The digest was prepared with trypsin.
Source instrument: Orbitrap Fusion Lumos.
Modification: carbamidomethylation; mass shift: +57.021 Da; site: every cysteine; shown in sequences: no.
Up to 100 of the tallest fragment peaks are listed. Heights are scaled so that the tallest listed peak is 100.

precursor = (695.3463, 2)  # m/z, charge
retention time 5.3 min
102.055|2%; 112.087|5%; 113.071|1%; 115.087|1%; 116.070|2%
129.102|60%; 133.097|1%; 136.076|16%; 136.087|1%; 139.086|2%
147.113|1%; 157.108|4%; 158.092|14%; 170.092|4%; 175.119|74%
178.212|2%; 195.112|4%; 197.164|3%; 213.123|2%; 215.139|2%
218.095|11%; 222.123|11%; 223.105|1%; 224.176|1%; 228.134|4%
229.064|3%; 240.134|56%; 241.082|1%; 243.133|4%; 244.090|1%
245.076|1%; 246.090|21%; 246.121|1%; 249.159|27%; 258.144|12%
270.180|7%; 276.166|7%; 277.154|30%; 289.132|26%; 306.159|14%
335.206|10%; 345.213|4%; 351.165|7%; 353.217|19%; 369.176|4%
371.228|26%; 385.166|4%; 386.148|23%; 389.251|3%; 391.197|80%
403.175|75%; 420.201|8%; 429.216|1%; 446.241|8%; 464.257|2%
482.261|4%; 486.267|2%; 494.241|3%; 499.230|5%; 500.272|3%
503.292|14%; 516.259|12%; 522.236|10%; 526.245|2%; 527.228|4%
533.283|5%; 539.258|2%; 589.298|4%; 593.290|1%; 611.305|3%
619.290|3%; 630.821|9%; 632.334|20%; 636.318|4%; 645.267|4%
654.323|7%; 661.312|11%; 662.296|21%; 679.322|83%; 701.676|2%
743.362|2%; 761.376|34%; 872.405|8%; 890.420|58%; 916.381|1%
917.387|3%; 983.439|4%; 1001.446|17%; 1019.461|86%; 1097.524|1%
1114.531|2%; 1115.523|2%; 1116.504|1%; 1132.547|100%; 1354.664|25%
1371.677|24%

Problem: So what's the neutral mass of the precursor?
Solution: Computed: 1388.678 Da. Method: (m/z − 1.00728) × 2.

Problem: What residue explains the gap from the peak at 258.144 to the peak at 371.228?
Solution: Peak-to-peak difference 113.084; matches leucine or isoleucine (L/I), residue mass 113.084.

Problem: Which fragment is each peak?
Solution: 175.119 is y1 | 276.166 is y2 | 389.251 is y3 | 503.292 is y4 | 632.334 is y5 | 761.376 is y6 | 890.420 is y7 | 1019.461 is y8 | 1132.547 is y9 | 630.821 is y10^2 | 258.144 is b2 | 371.228 is b3 | 500.272 is b4 | 1001.446 is b8 | 1114.531 is b9 | 157.108 is y1-H2O | 158.092 is y1-NH3 | 486.267 is y4-NH3 | 743.362 is y6-H2O | 872.405 is y7-H2O | 1115.523 is y9-NH3 | 240.134 is b2-H2O | 353.217 is b3-H2O | 482.261 is b4-H2O | 611.305 is b5-H2O | 306.159 is b5-H2O^2 | 983.439 is b8-H2O | 102.055 is a1 | 215.139 is LT internal | 228.134 is NL internal | 243.133 is LE internal | 244.090 is EN internal | 112.087 is imm. R-NH3

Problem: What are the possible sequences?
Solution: EKLEEEENLTR
Posterior probability: 99%

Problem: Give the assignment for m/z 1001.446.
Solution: The ion b8 gives the peak at m/z 1001.446; it corresponds to the first 8 residues (EKLEEEEN), charge 1+.